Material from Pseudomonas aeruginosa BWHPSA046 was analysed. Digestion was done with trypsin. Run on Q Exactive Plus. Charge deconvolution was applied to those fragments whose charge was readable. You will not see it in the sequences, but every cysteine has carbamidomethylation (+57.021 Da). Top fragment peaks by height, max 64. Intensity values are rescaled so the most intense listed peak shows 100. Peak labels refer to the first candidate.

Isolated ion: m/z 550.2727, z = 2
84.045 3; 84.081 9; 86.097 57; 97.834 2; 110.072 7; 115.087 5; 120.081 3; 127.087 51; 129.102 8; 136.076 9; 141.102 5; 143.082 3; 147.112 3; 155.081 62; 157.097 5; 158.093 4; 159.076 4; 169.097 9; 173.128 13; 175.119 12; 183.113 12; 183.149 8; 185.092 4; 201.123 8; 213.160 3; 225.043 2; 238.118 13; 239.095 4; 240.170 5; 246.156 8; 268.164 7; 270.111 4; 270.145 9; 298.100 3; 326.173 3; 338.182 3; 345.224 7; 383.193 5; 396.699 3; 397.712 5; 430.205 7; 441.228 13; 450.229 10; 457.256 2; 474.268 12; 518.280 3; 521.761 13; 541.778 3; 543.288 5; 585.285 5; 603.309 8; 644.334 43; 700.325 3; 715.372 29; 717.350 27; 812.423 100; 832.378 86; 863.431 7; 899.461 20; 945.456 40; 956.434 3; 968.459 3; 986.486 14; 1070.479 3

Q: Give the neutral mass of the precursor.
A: 1098.531 Da [(m/z − 1.00728) × 2].

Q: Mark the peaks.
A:
mz,ion
175.119,y1
246.156,y2
345.224,y3
474.268,y4
603.309,y5
717.350,y6
832.378,y7
945.456,y8
521.761,y9^2
155.081,b2
268.164,b3
383.193,b4
158.093,y1-NH3
700.325,y6-NH3
127.087,a2
240.170,a3
326.173,int. PLD
84.045,imm. E-H2O
86.097,imm. L/I

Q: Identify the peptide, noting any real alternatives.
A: GPLDNEEVAR
Estimated confidence: 0.99
Other possibilities: none in contention

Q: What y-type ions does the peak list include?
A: y1, y2, y3, y4, y5, y6, y7, y8 and y9.

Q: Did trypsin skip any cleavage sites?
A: None were missed.

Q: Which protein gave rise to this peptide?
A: Bifunctional chorismate mutase/prephenate dehydratase (pheA, Q9HZ67), residues 70 to 79.

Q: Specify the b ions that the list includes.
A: b2, b3 and b4.